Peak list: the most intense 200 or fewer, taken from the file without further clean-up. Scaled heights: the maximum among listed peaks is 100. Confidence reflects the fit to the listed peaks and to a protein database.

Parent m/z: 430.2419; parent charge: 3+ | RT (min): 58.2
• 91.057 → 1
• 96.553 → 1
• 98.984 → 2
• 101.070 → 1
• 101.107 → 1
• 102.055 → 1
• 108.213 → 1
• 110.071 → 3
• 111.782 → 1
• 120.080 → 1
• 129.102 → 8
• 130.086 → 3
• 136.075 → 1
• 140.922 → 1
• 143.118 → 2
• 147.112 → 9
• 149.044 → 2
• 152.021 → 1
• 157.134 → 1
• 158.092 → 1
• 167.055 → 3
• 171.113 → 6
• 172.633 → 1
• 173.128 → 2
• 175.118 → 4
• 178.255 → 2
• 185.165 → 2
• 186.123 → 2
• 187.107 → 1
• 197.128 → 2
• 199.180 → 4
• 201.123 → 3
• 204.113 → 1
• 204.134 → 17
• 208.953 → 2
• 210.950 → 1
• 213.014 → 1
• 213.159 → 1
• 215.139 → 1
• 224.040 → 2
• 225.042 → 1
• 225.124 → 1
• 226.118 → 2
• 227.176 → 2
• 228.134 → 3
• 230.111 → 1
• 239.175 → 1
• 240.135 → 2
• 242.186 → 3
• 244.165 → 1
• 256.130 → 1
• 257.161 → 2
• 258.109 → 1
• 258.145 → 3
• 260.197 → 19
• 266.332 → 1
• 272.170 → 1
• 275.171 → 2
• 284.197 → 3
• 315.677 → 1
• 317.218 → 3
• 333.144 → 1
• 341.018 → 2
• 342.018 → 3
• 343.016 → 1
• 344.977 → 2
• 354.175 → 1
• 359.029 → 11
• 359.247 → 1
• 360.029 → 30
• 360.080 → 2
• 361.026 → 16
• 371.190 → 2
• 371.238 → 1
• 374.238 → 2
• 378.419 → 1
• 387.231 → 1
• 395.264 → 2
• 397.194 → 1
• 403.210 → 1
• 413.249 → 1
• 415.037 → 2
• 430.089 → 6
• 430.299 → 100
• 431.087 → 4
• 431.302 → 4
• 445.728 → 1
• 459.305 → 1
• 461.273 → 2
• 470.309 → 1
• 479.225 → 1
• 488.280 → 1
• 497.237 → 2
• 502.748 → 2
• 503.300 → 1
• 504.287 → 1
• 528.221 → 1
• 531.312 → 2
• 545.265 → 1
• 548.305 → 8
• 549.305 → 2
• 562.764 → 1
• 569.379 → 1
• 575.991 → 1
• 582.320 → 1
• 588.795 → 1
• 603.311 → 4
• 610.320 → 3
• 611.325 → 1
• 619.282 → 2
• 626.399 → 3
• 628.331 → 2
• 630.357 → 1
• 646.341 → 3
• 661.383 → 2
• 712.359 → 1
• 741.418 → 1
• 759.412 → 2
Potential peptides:
- EKQELLSSVQK (strong, 90%)
Chemical formula: C55H97N15O20; Explained intensity: 14%; Bonds covered: 7 of 10; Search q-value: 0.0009; Measured neutral mass: 1287.704 Da
Annotation: 101.070: imm Q | 101.107: imm K | 102.055: a1 | 129.102: y1-H2O | 130.086: y1-NH3 | 147.112: y1 | 240.135: b2-H2O | 257.161: y2-H2O | 258.145: b2 | 275.171: y2 | 374.238: y3 | 461.273: y4 | 497.237: b4-H2O | 548.305: y5 | 549.305: y5 iso1 | 610.320: b5-H2O | 611.325: b5-H2O iso1 | 628.331: b5 | 661.383: y6 | 741.418: b6

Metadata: Sample conditions: organism: Saccharomyces cerevisiae. The sample was digested using trypsin. MS2 fragmentation method: HCD.